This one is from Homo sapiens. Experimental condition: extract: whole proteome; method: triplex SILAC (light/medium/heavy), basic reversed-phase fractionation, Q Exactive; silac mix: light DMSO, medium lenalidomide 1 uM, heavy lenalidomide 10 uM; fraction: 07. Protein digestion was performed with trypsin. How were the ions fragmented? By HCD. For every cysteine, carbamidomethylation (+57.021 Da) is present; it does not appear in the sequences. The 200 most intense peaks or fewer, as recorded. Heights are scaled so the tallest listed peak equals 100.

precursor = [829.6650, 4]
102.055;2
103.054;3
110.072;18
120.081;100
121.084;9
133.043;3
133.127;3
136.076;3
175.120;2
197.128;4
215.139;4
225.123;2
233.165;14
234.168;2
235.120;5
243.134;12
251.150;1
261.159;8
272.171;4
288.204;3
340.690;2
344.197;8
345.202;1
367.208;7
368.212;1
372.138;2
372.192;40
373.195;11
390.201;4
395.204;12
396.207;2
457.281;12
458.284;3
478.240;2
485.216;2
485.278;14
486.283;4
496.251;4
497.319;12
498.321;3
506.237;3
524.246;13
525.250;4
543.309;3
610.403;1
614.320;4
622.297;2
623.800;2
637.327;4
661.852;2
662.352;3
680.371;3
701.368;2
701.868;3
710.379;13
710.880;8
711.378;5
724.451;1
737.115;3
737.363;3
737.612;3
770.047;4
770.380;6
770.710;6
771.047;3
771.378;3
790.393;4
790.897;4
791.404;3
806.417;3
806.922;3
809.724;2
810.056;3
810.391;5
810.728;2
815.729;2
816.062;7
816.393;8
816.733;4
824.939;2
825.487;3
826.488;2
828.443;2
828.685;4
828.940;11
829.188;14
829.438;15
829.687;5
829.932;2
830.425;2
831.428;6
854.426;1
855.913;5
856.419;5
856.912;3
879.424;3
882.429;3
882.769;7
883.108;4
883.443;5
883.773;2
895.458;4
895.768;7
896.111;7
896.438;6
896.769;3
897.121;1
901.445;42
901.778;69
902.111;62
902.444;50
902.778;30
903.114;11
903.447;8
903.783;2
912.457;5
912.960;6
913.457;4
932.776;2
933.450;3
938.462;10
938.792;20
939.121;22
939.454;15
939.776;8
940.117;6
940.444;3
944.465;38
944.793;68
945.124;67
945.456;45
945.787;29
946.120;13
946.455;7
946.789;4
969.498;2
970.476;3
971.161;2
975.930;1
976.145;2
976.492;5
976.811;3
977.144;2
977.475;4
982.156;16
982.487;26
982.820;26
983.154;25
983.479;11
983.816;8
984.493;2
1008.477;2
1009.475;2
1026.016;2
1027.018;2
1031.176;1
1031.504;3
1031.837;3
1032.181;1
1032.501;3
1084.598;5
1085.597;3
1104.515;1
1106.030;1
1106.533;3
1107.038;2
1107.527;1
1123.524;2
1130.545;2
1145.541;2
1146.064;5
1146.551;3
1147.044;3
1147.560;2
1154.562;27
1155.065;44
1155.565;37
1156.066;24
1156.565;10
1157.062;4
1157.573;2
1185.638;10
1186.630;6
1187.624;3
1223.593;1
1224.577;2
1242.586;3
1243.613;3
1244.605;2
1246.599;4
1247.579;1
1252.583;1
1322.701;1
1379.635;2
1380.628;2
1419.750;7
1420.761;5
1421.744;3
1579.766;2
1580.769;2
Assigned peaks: {"175.120": "y1 +R", "272.171": "y2 +P", "497.319": "y4 +PK", "610.403": "y5 +L", "724.451": "y6 +N", "825.487": "y7 +T", "1084.598": "y9 +CV", "1185.638": "y10 +T", "1322.701": "y11 +H", "661.852": "y11(2+)", "1419.750": "y12 +P", "710.379": "y12(2+)", "1579.766": "y13 +C", "790.393": "y13(2+)", "855.913": "y14(2+) +M", "912.457": "y15(2+) +L", "1026.016": "y17(2+) +NI", "1106.030": "y18(2+) +C", "1154.562": "y19(2+) +P", "770.047": "y19(3+)", "815.729": "y20(3+) +H", "882.429": "y22(3+) +SL", "901.445": "y23(3+) +G", "944.465": "y24(3+) +E", "982.156": "y25(3+) +L", "1031.176": "y26(3+) +F", "225.123": "b2 +[-17.0265]-QL", "372.192": "b3 +F", "485.278": "b4 +L", "614.320": "b5 +E", "1379.635": "b12", "701.368": "y12-18(2+)", "701.868": "y12-17(2+)", "1145.541": "y19-18(2+)", "1146.064": "y19-17(2+)", "854.426": "b8-17", "496.251": "b9-17(2+)", "1247.579": "b11-18", "197.128": "a2", "344.197": "a3", "457.281": "a4", "215.139": "int(LE-28)", "233.165": "int(LF-28)", "235.120": "int(HP)", "243.134": "int(LE)", "251.150": "int(LH)", "261.159": "int(LF)", "390.201": "int(FLE)", "395.204": "int(GSLH)", "485.216": "int(PCNI)", "102.055": "imm(E)", "110.072": "imm(H)", "120.081": "imm(F)", "133.043": "imm(C(cam))", "121.084": "imm(F) isotope", "234.168": "int(LF-28) isotope", "345.202": "a3 isotope", "373.195": "b3 isotope", "396.207": "int(GSLH) isotope", "458.284": "a4 isotope", "486.283": "b4 isotope", "498.321": "y4 isotope", "662.352": "y11(2+) isotope", "710.880": "y12(2+) isotope", "711.378": "y12(2+) 2nd isotope", "770.380": "y19(3+) isotope", "770.710": "y19(3+) 2nd isotope", "771.047": "y19(3+) 3rd isotope", "790.897": "y13(2+) isotope", "791.404": "y13(2+) 2nd isotope", "816.062": "y20(3+) isotope", "816.393": "y20(3+) 2nd isotope", "816.733": "y20(3+) 3rd isotope", "826.488": "y7 isotope", "856.419": "y14(2+) isotope", "882.769": "y22(3+) isotope", "883.108": "y22(3+) 2nd isotope", "883.443": "y22(3+) 3rd isotope", "901.778": "y23(3+) isotope", "902.111": "y23(3+) 2nd isotope", "902.444": "y23(3+) 3rd isotope", "912.960": "y15(2+) isotope", "913.457": "y15(2+) 2nd isotope", "944.793": "y24(3+) isotope", "945.124": "y24(3+) 2nd isotope", "945.456": "y24(3+) 3rd isotope", "982.487": "y25(3+) isotope", "982.820": "y25(3+) 2nd isotope", "983.154": "y25(3+) 3rd isotope", "1031.504": "y26(3+) isotope", "1031.837": "y26(3+) 2nd isotope", "1085.597": "y9 isotope", "1106.533": "y18(2+) isotope", "1107.038": "y18(2+) 2nd isotope", "1155.065": "y19(2+) isotope", "1155.565": "y19(2+) 2nd isotope", "1156.066": "y19(2+) 3rd isotope", "1380.628": "b12 isotope", "1420.761": "y12 isotope", "1580.769": "y13 isotope"}
Leading candidate: [-17.0265]-QLFLEGSLHPCNILMCPHTCVTNLPKPR
Probability correct: 0.99
Modified residues: cyclisation to pyroglutamate on the N-terminus; Theoretical neutral mass: 3314.6185 Da; Mass error: +3.7 ppm; Cleavages seen: 23 of 27; Species: Homo sapiens; Observed mass: 3314.631 Da; Residues whose order the peaks leave open: Q1-L2, S7-L8, C20-V21, P25-K26